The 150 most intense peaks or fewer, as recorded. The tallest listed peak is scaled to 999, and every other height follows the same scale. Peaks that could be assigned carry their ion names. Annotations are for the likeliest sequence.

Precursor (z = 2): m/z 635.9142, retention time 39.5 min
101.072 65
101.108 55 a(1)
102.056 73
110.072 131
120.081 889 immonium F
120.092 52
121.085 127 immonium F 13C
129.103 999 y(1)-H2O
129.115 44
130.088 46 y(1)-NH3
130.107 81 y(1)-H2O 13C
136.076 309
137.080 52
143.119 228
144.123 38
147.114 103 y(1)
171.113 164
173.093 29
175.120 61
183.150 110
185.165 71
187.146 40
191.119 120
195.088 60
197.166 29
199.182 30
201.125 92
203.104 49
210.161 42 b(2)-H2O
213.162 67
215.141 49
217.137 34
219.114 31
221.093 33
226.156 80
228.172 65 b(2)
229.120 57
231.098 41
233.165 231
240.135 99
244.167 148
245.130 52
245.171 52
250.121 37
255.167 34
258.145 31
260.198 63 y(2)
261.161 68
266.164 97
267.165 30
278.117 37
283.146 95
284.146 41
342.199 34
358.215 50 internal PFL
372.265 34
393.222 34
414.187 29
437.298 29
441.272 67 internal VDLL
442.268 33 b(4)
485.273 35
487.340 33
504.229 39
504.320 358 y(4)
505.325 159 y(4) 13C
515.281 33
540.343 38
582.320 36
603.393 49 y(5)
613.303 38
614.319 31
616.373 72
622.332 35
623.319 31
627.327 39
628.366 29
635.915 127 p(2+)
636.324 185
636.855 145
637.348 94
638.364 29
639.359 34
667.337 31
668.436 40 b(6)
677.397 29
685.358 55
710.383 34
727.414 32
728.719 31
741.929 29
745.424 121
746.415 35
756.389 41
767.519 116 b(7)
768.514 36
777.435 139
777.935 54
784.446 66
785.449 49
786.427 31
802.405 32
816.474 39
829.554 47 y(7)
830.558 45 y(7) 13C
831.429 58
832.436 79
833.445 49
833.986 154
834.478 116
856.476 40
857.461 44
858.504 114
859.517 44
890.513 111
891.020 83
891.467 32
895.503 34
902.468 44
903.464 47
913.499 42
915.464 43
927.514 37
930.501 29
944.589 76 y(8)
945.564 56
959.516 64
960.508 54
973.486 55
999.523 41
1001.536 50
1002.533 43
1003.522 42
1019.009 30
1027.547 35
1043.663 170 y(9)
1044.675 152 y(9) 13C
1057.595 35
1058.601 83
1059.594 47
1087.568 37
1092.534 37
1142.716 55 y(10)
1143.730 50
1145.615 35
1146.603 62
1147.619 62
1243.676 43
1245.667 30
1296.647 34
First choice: KVVDLLVPFLK
Confidence: very high
Modifications: none
Calculated mass: 1269.8060 Da
Explained intensity: 35%
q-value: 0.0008
Precursor neutral mass: 1269.814 Da
Specificity: one end was not made by the enzyme
Order taken from the database: P8-F9

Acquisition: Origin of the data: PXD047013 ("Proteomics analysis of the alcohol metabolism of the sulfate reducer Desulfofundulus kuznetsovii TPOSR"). Taxon: Desulfofundulus sp. TPOSR. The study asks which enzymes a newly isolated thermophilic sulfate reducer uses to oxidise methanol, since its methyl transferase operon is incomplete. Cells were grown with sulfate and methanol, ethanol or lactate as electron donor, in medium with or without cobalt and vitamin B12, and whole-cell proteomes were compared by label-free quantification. Conditions of this sample: strain: TPOSR (DSM 110707); genome: GCF_011393055.1; material: cells; treatment: lactate (20 mM) as electron donor; time: mid-exponential phase. Digested with trypsin. The measurements used Orbitrap Exploris 480 as the mass spectrometer and HCD for fragmentation.